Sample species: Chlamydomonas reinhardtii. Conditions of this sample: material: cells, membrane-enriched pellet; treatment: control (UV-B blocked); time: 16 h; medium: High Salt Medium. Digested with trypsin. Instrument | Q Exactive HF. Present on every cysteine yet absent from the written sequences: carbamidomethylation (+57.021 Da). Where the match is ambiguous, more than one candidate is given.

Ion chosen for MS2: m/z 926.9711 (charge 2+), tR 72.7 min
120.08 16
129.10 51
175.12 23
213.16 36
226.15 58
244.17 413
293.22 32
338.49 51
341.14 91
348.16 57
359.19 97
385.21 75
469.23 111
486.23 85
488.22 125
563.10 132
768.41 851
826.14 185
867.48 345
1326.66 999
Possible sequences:
#1 (-17.03)-QTGAFAEQAVVPAPAAWR	probable
Modifications: cyclisation to pyroglutamate on the N-terminus
Formula: C85H125N23O24
Precursor error: +0.5 ppm
Explained intensity: 38%
Backbone bonds with an ion: 5 of 17
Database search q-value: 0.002
Precursor neutral mass: 1851.928 Da
Residues the ladder does not order: Q1-A4, A6-V10, P12-W17
Ion assignments: 175.12 -> y1; 768.41 -> y7; 867.48 -> y8; 341.14 -> b4; 488.22 -> b5; 120.08 -> immonium F